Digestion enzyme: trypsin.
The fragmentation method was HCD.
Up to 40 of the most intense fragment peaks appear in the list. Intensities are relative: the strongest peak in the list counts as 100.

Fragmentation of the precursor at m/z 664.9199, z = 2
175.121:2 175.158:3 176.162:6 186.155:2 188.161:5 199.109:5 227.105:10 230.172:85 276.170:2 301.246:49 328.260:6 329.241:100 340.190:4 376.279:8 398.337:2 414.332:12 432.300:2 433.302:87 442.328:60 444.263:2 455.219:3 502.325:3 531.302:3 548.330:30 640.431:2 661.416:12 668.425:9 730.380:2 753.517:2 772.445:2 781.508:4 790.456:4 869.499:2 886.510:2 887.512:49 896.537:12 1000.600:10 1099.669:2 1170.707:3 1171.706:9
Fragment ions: 376.28 (y1 +K[TMT6plex]); 433.30 (y2 +G); 548.33 (y3 +N[Deamidated]); 661.42 (y4 +L); 790.46 (y5 +E); 887.51 (y6 +P); 444.26 (y6(2+)); 1000.60 (y7 +I); 329.24 (b1 +[TMT6plex]-V); 442.33 (b2 +I); 668.43 (b4 +PE); 781.51 (b5 +L); 896.54 (b6 +N[Deamidated]); 531.30 (y3-17); 772.45 (y5-18); 869.50 (y6-18); 301.25 (a1); 414.33 (a2); 640.43 (a4); 753.52 (a5); 199.11 (int(PE-28)); 227.11 (int(PE)); 340.19 (int(IPE)); 455.22 (int(PELN[Deamidated])); 230.17 (intact tag)
Match: [TMT6plex]-VIPELN[Deamidated]GK[TMT6plex] - medium, 70%; alternatively [TMT6plex]-VLPELN[Deamidated]GK[TMT6plex] - very low, 25%
Mass alone cannot separate the I and L versions.
Measured neutral mass: 1327.825 Da